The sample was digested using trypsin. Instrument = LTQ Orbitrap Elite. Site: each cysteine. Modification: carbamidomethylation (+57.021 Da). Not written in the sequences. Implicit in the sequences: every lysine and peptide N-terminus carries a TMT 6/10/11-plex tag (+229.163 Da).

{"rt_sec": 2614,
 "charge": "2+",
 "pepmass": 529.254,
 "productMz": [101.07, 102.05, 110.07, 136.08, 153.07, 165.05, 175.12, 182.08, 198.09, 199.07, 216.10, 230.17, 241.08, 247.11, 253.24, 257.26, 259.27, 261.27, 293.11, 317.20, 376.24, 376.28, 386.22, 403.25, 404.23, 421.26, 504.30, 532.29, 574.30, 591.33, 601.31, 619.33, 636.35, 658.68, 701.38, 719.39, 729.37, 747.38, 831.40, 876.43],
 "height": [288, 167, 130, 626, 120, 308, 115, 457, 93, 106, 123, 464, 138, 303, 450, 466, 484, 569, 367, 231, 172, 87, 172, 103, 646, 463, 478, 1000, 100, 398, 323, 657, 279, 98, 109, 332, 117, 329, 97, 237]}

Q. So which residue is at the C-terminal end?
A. Tyrosine [Y].

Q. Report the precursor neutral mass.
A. 1056.493 Da; that is (m/z − 1.00728) times 2.

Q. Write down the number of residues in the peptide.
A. 7 residues in total.

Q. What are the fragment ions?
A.
182.08 → y1 +Y
317.20 → b1 +S
404.23 → b2 +S
532.29 → b3 +Q
619.33 → b4 +S
747.38 → b5 +Q
876.43 → b6 +E
293.11 → y2-H2O
386.22 → b2-H2O
601.31 → b4-H2O
729.37 → b5-H2O
376.24 → a2
504.30 → a3
591.33 → a4
719.39 → a5
198.09 → int(SQ-H2O)
216.10 → int(SQ)
101.07 → immonium Q
102.05 → immonium E
136.08 → immonium Y
230.17 → cleaved tag

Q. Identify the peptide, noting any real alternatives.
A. SSQSQEY (0.98)